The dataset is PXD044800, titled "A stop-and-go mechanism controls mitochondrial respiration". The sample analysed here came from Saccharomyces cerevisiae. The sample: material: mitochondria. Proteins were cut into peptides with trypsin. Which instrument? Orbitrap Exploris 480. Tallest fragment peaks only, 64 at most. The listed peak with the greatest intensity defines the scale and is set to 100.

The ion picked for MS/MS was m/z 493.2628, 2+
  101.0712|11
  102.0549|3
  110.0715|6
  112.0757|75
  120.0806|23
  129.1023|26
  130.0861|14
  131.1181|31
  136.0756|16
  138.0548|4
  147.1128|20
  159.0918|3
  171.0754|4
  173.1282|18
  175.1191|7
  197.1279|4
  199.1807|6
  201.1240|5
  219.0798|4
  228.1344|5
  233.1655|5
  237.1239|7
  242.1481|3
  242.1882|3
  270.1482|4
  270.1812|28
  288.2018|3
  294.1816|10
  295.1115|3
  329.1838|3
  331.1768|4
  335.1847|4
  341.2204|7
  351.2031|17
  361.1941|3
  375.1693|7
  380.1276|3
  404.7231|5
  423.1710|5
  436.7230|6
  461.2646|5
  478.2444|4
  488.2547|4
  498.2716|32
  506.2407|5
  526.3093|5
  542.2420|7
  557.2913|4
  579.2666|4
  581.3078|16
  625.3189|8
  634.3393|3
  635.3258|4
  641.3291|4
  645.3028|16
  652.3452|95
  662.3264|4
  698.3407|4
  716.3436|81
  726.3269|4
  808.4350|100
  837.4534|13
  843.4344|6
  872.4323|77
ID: IK(+27.99)AM(+15.99)FGFK
Conf.: 85%
Elemental formula: C47H72N10O11S | Calculated monoisotopic mass: 984.5103 Da | Backbone bonds with an ion: 7 of 7 | Species: Saccharomyces cerevisiae | Neutral mass: 984.511 Da | Residues whose order the peaks leave open: none
Assignments: F immonium 120.0806 | y1-H2O 129.1023 | y1-NH3 130.0861 | y1 147.1128 | a2 242.1882 | b2 270.1812 | y2 294.1816 | b3 341.2204 | y3 351.2031 | int. K(+27.99)AM(+15.99) 375.1693 | y7-CH4SO(2+) 404.7231 | int. AM(+15.99)FG 423.1710 | y7(2+) 436.7230 | p-CH4SO(2+) 461.2646 | b4 488.2547 | y4 498.2716 | y5-CH4SO 581.3078 | b5 635.3258 | y5 645.3028 | y6-CH4SO 652.3452 | y6 716.3436 | y7-CH4SO 808.4350 | y7 872.4323